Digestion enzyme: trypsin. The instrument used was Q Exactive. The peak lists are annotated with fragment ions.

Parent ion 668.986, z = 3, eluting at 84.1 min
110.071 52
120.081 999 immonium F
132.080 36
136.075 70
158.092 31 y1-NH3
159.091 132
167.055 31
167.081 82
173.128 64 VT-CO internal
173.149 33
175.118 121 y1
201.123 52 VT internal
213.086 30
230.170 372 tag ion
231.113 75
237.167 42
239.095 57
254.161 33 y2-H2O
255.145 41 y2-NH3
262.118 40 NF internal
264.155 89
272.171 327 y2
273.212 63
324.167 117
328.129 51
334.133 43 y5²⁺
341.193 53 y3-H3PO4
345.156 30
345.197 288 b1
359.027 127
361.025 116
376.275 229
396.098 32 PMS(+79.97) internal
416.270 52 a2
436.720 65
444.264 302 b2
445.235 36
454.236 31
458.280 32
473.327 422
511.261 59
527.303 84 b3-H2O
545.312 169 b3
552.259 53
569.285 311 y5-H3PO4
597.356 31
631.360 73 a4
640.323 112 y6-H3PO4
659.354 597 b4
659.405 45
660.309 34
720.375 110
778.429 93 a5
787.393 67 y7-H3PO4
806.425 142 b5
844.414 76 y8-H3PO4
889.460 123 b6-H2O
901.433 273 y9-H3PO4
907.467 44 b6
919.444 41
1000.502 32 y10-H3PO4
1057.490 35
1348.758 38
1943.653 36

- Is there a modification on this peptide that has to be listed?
  Yes. What should be reported: a TMT 6/10/11-plex tag on the N-terminus and phosphorylation on S14.

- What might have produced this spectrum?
  (+229.16)-DVTNFTVGGFAPMS(+79.97)PR (99%)

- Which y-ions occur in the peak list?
  y1, y2 and y5.

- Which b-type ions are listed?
  b1, b2, b3, b4, b5 and b6.